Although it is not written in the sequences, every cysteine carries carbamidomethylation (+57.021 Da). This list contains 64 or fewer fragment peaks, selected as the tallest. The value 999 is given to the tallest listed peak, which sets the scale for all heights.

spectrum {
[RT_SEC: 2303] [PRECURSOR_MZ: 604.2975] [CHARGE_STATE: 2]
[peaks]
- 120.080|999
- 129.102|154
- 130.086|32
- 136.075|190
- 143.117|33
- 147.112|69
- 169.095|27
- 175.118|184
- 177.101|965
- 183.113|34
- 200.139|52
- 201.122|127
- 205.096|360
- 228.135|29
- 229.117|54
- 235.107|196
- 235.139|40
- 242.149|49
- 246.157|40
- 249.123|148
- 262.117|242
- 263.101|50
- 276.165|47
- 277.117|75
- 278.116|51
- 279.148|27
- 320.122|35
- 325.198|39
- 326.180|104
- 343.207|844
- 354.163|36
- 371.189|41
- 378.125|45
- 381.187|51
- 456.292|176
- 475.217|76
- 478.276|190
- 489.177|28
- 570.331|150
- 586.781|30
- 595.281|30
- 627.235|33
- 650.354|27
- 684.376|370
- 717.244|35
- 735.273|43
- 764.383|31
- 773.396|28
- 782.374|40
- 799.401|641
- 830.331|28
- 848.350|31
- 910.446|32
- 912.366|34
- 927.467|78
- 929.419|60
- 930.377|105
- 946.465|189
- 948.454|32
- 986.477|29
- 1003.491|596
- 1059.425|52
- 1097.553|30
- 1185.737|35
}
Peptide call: GFGFDNNLPAR
Posterior probability: 99%
Modified residues: none | Chemical formula: C54H78N16O16 | Mass error: +1.9 ppm | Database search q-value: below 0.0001 | Protein: Ubiquitin-conjugating enzyme E2 J2 (ubc-15, A0A1T5HUK0) | Residues: 213-223
Fragment matches: 175.12 [y_1+ +R], 246.16 [y_2+ +A], 343.21 [y_3+ +P], 456.29 [y_4+ +L], 570.33 [y_5+ +N], 684.38 [y_6+ +N], 799.40 [y_7+ +D], 946.47 [y_8+ +F], 1003.49 [y_9+ +G], 205.10 [b_2+ +GF], 262.12 [b_3+ +G], 325.20 [y_3-H2O+], 326.18 [y_3-NH3+], 782.37 [y_7-NH3+], 735.27 [b_7-NH3+], 848.35 [b_8-NH3+], 177.10 [a_2+], 169.10 [internal-PA], 200.14 [internal-NL-CO], 228.14 [internal-NL], 235.11 [internal-FD-CO], 263.10 [internal-FD], 320.12 [internal-GFD], 120.08 [Imm-F]

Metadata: Species sampled: Caenorhabditis elegans. The sample: material: embryos; treatment: heat stress (26 °C); extract: GFP-Trap immunoprecipitation. Digestion enzyme: trypsin. Instrument: Orbitrap Exploris 480 (fragmentation by HCD).